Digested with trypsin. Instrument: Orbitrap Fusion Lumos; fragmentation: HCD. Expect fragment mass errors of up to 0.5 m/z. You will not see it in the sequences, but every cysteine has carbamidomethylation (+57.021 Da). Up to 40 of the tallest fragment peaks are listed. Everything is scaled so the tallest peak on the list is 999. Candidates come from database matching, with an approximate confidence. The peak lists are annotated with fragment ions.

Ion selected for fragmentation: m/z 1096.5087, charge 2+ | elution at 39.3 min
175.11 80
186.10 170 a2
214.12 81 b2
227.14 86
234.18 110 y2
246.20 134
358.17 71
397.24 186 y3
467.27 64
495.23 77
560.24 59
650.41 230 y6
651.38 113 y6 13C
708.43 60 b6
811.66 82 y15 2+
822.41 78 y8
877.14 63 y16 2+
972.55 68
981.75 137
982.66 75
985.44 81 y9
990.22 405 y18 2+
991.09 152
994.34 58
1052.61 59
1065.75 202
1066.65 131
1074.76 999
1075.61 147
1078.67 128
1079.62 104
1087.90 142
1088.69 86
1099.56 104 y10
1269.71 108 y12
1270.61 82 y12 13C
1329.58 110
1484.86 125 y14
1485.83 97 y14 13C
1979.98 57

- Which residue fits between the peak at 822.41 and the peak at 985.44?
  The distance between the peaks is 163.03, which fits the residue mass of tyrosine (Y), 163.06.

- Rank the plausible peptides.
  #1 NVPEMHSQGLNYGDGPVYSK, 99%

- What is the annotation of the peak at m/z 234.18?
  The signal at m/z 234.18 is annotated y2: the last 2 residues (SK), charge 1+.